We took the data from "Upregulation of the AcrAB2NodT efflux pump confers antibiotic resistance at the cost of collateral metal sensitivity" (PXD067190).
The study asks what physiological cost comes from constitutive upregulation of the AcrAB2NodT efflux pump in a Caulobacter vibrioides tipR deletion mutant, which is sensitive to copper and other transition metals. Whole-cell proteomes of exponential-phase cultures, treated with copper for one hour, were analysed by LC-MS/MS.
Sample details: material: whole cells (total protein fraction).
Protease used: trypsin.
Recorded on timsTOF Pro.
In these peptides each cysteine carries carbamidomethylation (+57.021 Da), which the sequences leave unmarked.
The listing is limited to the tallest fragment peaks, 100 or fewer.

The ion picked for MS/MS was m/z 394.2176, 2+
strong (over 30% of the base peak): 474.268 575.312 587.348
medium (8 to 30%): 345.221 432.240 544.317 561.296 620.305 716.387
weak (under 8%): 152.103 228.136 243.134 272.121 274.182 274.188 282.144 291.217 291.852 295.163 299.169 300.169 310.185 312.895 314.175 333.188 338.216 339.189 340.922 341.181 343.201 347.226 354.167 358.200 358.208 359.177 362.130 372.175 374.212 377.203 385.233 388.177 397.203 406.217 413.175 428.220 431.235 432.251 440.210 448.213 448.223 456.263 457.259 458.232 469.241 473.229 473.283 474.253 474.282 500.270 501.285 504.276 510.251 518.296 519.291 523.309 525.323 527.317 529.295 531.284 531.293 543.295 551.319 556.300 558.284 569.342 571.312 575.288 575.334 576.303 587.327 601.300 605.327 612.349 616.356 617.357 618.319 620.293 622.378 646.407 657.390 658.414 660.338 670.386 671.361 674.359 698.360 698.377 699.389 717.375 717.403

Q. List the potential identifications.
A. AELEAVR (90%)

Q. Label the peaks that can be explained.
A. 243.13 (internal-EL) | 274.19 (y2) | 314.18 (b3) | 345.22 (y3) | 354.17 (internal-ELE-H2O) | 372.18 (internal-ELE) | 456.26 (y4-H2O) | 474.27 (y4) | 569.34 (y5-H2O) | 587.35 (y5) | 698.38 (y6-H2O) | 716.39 (y6)